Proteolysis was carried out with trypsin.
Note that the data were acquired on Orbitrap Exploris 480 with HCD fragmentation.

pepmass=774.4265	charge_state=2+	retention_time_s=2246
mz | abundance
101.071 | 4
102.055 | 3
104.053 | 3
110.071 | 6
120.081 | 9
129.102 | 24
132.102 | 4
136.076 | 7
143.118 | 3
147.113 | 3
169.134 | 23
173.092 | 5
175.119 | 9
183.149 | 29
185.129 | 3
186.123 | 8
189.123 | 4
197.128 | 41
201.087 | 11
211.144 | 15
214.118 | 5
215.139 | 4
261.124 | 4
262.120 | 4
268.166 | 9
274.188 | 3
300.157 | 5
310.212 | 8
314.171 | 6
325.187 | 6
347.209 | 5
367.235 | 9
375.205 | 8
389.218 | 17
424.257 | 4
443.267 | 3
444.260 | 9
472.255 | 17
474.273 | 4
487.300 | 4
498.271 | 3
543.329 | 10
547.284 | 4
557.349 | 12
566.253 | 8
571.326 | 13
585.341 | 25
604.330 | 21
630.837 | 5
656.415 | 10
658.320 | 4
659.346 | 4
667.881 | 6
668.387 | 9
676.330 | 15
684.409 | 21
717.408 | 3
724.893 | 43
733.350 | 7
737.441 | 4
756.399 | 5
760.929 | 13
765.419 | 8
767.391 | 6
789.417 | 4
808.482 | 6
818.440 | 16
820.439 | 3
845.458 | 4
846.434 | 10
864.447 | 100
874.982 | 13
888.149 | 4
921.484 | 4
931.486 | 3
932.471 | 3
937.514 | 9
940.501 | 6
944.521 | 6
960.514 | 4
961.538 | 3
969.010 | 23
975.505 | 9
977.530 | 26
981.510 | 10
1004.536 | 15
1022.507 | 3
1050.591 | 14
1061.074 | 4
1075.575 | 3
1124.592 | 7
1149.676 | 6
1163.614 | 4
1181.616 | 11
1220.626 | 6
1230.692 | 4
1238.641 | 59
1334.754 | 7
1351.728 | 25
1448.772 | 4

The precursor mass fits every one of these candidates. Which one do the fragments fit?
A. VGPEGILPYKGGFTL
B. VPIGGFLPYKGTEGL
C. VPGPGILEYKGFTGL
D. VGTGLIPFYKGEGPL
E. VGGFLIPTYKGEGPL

Answer: B (VPIGGFLPYKGTEGL). Matches among the b and y ions: 3 for A, 20 for B, 6 for C, 3 for D and 9 for E.

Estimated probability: 99%
Annotation:
mz,ion
102.055,imm(E)
120.081,imm(F)
132.102,y1
136.076,imm(Y)
169.134,a2
183.149,int. PI-CO
186.123,int. KG
189.123,y2
197.128,b2
211.144,int. PI
261.124,int. PY
262.120,int. GGF
268.166,int. PIG
300.157,y3-H2O
310.212,b3
325.187,int. PIGG
367.235,b4
375.205,int. IGGF
389.218,int. PYK
424.257,b5
472.255,int. PIGGF
543.329,a6
547.284,int. PYKGT
571.326,b6
585.341,int. PIGGFL
604.330,y6
656.415,a7
676.330,int. PYKGTE
684.409,b7
724.893,y14^2+
765.419,prec-H2O^2+
767.391,y7
846.434,y8-H2O
864.447,y8
944.521,b9
960.514,y9-NH3
977.530,y9
1124.592,y10
1163.614,y11-H2O
1181.616,y11
1220.626,y12-H2O
1230.692,b12
1238.641,y12
1351.728,y13
1448.772,y14